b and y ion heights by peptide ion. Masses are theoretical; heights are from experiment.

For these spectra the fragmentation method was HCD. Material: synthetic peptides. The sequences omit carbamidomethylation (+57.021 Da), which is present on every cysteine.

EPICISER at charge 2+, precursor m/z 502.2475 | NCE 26
{175.119, 0.07} y1+
{227.103, 0.02} b2+
{304.162, 0.09} y2+
{332.658, 0.19} y5++
{389.200, 0.24} y6++
{391.194, 1.00} y3+
{437.726, 0.14} y7++
{500.217, 0.01} b4+
{504.278, 0.61} y4+
{613.301, 0.01} b5+
{664.308, 0.68} y5+
{777.392, 0.19} y6+
{874.445, 0.01} y7+

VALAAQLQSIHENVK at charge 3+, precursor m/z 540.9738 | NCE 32
{147.113, 0.58} y1+
{171.113, 1.00} b2+
{246.181, 0.08} y2+
{284.197, 0.29} b3+
{360.224, 0.15} y3+
{370.208, 0.10} y6++
{489.267, 0.22} y4+
{534.296, 0.23} y9++
{598.325, 0.20} y10++
{626.326, 0.48} y5+
{633.844, 0.60} y11++
{669.362, 0.92} y12++
{725.904, 0.40} y13++
{739.410, 0.18} y6+
{761.423, 0.20} y14++
{826.442, 0.58} y7+
{954.500, 0.38} y8+
{1067.584, 0.49} y9+
{1195.643, 0.12} y10+
{1266.680, 0.11} y11+

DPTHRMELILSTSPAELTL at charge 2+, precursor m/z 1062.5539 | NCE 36
{132.102, 0.05} y1+
{213.087, 0.07} b2+
{233.150, 0.41} y2+
{314.135, 0.06} b3+
{346.234, 0.04} y3+
{451.194, 0.06} b4+
{475.276, 0.02} y4+
{546.313, 0.13} y5+
{547.277, 1.00} b9++
{603.819, 0.75} b10++
{607.295, 0.09} b5+
{643.366, 0.40} y6+
{647.335, 0.33} b11++
{697.858, 0.06} b12++
{730.398, 0.05} y7+
{738.335, 0.05} b6+
{741.375, 0.09} b13++
{789.901, 0.03} b14++
{825.419, 0.15} b15++
{867.378, 0.28} b7+
{889.941, 0.17} b16++
{946.483, 0.05} b17++
{980.462, 0.33} b8+
{1031.562, 0.02} y10+
{1093.546, 0.57} b9+
{1206.630, 0.48} b10+
{1293.662, 0.12} b11+
{1394.710, 0.08} b12+
{1481.742, 0.06} b13+

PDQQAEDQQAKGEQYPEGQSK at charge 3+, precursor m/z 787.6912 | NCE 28
{213.087, 0.32} b2+
{234.145, 0.15} y2+
{341.146, 0.50} b3+
{419.225, 0.17} y4+
{469.204, 0.44} b4+
{540.241, 0.25} b5+
{625.804, 0.18} y11++
{645.320, 0.87} y6+
{661.323, 0.13} y12++
{669.284, 0.17} b6+
{713.316, 0.14} b13++
{777.345, 0.16} b14++
{784.311, 0.28} b7+
{789.381, 0.36} y14++
{808.384, 0.38} y7+
{846.895, 0.34} y15++
{858.877, 0.11} b15++
{911.416, 0.44} y16++
{946.935, 1.00} y17++
{1010.964, 0.44} y18++
{1074.993, 0.16} y19++
{1122.506, 0.49} y10+
{1132.507, 0.63} y20++
{1250.601, 0.13} y11+

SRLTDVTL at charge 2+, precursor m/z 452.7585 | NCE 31
{132.102, 0.33} y1+
{233.150, 0.31} y2+
{244.140, 0.02} b2+
{287.153, 0.01} b5++
{336.687, 0.01} b6++
{357.224, 0.01} b3+
{387.211, 0.09} b7++
{458.272, 0.03} b4+
{573.299, 1.00} b5+
{672.367, 0.52} b6+
{773.415, 0.25} b7+

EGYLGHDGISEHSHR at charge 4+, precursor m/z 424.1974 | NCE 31
{175.119, 0.33} y1+
{187.071, 0.04} b2+
{268.638, 0.10} y4++
{312.178, 0.11} y2+
{376.675, 0.13} y6++
{392.183, 0.33} y10+++
{399.210, 0.30} y3+
{411.190, 1.00} y11+++
{448.885, 0.41} y12+++
{461.728, 0.23} y8++
{519.242, 0.36} y9++
{536.269, 0.18} y4+
{587.771, 0.08} y10++
{616.282, 0.24} y11++
{665.311, 0.08} y5+
{752.343, 0.11} y6+
{1037.476, 0.07} y9+

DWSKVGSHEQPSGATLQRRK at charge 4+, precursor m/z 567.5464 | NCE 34
{147.113, 0.69} y1+
{302.114, 0.22} b2+
{371.888, 0.05} y10+++
{449.214, 0.09} b8++
{508.802, 0.08} y9++
{513.736, 0.14} b9++
{532.285, 0.17} y14+++
{557.328, 1.00} y10++
{584.315, 0.43} y16+++
{627.013, 0.23} y17+++
{656.024, 0.57} y18+++
{685.879, 0.35} y12++
{826.435, 0.38} y15++
{875.969, 0.18} y16++

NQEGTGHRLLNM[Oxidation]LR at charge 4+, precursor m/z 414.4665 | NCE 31
{175.119, 0.56} y1+
{218.123, 0.06} y3++
{243.109, 0.14} b2+
{275.144, 0.03} y4++
{288.203, 0.56} y2+
{356.875, 0.26} y8+++
{372.151, 0.03} b3+
{375.882, 0.32} y9+++
{388.228, 0.25} y6++
{409.564, 0.30} y10+++
{428.572, 1.00} y11+++
{435.238, 0.18} y3+
{471.586, 0.04} y12+++
{497.247, 0.06} b9++
{534.808, 0.42} y8++
{549.281, 0.34} y4+
{563.319, 0.97} y9++
{613.843, 0.17} y10++
{642.354, 0.36} y11++
{662.365, 0.09} y5+
{706.875, 0.04} y12++
{775.449, 0.05} y6+

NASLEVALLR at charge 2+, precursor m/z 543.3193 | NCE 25
{175.119, 0.05} y1+
{186.087, 0.64} b2+
{273.119, 0.12} b3+
{288.203, 0.06} y2+
{350.721, 0.01} y6++
{386.203, 0.04} b4+
{401.287, 0.10} y3+
{407.263, 0.03} y7++
{450.779, 0.03} y8++
{472.324, 0.25} y4+
{486.298, 0.04} y9++
{515.246, 0.07} b5+
{571.393, 0.32} y5+
{614.314, 0.03} b6+
{685.352, 0.02} b7+
{700.435, 0.58} y6+
{798.436, 0.01} b8+
{813.519, 0.45} y7+
{900.551, 1.00} y8+
{911.520, 0.01} b9+
{971.588, 0.03} y9+

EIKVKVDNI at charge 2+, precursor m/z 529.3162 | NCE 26
{132.102, 0.22} y1+
{243.134, 0.24} b2+
{246.145, 0.34} y2+
{361.172, 0.10} y3+
{371.229, 0.05} b3+
{406.747, 0.10} b7++
{408.253, 0.82} y7++
{460.240, 0.07} y4+
{463.769, 0.92} b8++
{464.795, 0.70} y8++
{470.297, 0.14} b4+
{588.335, 0.51} y5+
{598.392, 0.05} b5+
{687.404, 0.73} y6+
{697.461, 0.07} b6+
{812.488, 0.21} b7+
{815.499, 1.00} y7+
{926.531, 0.17} b8+

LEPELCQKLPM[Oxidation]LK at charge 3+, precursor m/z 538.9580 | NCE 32
{147.113, 0.05} y1+
{243.134, 0.37} b2+
{260.197, 0.05} y2+
{309.188, 0.01} y5++
{340.187, 0.11} b3+
{407.232, 0.03} y3+
{504.285, 0.42} y4+
{517.280, 0.06} y8++
{573.822, 0.20} y9++
{582.313, 0.02} b5+
{617.369, 0.14} y5+
{638.344, 0.14} y10++
{686.870, 1.00} y11++
{745.464, 0.07} y6+
{751.391, 0.02} y12++
{873.523, 0.05} y7+
{1033.553, 0.08} y8+
{1146.637, 0.05} y9+
{1275.680, 0.01} y10+

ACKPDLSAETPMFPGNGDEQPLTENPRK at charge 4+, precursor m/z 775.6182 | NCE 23
{147.113, 0.07} y1+
{232.075, 0.04} b2+
{360.170, 0.01} b3+
{400.267, 0.02} y3+
{477.772, 0.04} y8++
{486.726, 0.06} b9++
{514.310, 0.02} y4+
{537.250, 0.07} b10++
{551.273, 0.17} y15+++
{585.777, 0.03} b11++
{600.295, 0.06} y16+++
{651.297, 0.03} b12++
{676.327, 0.32} y18+++
{685.334, 0.05} b6+
{692.347, 0.02} y12++
{710.009, 0.07} y19+++
{724.831, 0.06} b13++
{744.400, 0.06} y6+
{749.368, 0.05} y13++
{772.366, 0.13} b7+
{773.357, 0.03} b14++
{777.879, 0.10} y14++
{826.405, 1.00} y15++
{843.403, 0.08} b8+
{843.408, 0.08} y23+++
{899.940, 0.22} y16++
{954.537, 0.07} y8+
{965.460, 0.05} y17++
{972.445, 0.09} b9+
{1013.986, 0.40} y18++
{1064.510, 0.05} y19++
{1073.493, 0.16} b10+
{1211.638, 0.02} y10+
{1301.586, 0.03} b12+
{1448.655, 0.04} b13+